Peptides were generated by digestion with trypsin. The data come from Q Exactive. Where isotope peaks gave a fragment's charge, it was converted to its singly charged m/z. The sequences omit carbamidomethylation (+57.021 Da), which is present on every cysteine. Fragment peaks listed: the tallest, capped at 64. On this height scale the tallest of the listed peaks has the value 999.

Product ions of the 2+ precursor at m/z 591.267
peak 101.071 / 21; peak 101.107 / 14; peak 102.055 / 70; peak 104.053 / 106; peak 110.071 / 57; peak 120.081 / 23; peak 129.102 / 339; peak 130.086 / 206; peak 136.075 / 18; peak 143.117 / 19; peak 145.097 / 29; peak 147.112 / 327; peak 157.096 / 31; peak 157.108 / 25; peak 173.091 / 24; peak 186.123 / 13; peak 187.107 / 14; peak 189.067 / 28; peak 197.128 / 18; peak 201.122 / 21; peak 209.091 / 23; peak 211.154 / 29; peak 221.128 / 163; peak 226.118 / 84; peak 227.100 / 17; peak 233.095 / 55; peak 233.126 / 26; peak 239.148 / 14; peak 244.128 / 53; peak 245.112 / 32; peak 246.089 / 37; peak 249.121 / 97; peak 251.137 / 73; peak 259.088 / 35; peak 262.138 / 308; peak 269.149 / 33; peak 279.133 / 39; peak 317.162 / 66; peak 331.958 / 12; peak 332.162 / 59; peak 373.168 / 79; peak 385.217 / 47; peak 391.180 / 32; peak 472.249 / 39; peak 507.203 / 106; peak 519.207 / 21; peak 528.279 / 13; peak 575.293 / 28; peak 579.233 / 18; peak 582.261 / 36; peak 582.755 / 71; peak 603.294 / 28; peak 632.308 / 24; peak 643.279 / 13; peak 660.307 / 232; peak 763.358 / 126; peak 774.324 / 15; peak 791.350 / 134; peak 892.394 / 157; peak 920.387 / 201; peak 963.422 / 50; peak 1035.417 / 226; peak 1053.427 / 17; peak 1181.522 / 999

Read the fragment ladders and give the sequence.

The precursor at m/z 591.267, charge 2+, has a neutral mass of 1180.519 Da.

The y series is read from the C-terminus and starts from water plus a proton (19.018):
y1 147.112: +128.094 = K
y2 262.138: +115.026 = D
y3 391.180: +129.042 = E
From the last y ion to the intact peptide (MH+): 790.35 = a gap that this step does not resolve

b series | from N-terminus | start H+ (1.007):
b ion 385.217: +384.210 = a gap that this step does not resolve
b ion 472.249: +87.032 = S
b ion 603.294: +131.045 = M
b ion 660.307: +57.013 = G
b ion 791.350: +131.043 = M
b ion 920.387: +129.037 = E
b ion 1035.417: +115.030 = D
Delta mass, final b ion to full peptide (MH+ minus water): 128.10 = K

Putting the steps together: [384.210 Da]SMGMEDK. This is not a full sequence.

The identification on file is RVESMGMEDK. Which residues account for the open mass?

384.210 = RVE (calculated 384.212)
Peptide mass: 1180.522 Da (calculated).

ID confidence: very strong
Interpreted peaks: 147.112 = y(1) +K; 262.138 = y(2) +D; 391.180 = y(3) +E; 385.217 = b(3) +RVE; 472.249 = b(4) +S; 603.294 = b(5) +M; 660.307 = b(6) +G; 791.350 = b(7) +M; 920.387 = b(8) +E; 1035.417 = b(9) +D; 129.102 = y(1)-H2O; 130.086 = y(1)-NH3; 244.128 = y(2)-H2O; 245.112 = y(2)-NH3; 373.168 = y(3)-H2O; 239.148 = b(2)-NH3; 643.279 = b(6)-NH3; 774.324 = b(7)-NH3; 575.293 = a(5); 763.358 = a(7); 892.394 = a(8); 582.261 = precursor-H2O^2; 582.755 = precursor-NH3^2; 1181.522 = precursor; 189.067 = int. MG; 101.107 = immonium K; 102.055 = immonium E; 104.053 = immonium M